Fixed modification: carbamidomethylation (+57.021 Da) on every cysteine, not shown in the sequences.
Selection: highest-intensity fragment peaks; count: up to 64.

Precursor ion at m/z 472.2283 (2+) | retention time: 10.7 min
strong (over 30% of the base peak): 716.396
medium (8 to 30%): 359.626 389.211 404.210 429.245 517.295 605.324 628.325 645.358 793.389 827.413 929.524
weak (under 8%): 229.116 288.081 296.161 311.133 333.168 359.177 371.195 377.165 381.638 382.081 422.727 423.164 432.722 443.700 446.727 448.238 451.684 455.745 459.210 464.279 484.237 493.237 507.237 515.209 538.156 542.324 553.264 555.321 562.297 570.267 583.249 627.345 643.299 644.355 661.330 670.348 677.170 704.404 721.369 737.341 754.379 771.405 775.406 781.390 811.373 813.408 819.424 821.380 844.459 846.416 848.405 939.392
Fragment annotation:
429.245: y4
542.324: y5
771.405: y7
288.081: b3
515.209: b5
643.299: b6
754.379: y7-NH3
793.389: b8-H2O
Proposed peptide: DGDNLKPAN (probable, 90%)
Precursor mass error: +1.5 ppm
Bonds covered: 5 of 8

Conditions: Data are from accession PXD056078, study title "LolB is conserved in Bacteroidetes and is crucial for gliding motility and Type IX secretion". The sample was prepared from Flavobacterium johnsoniae. Peptides were produced with trypsin as the protease. The measurements were made on timsTOF Pro.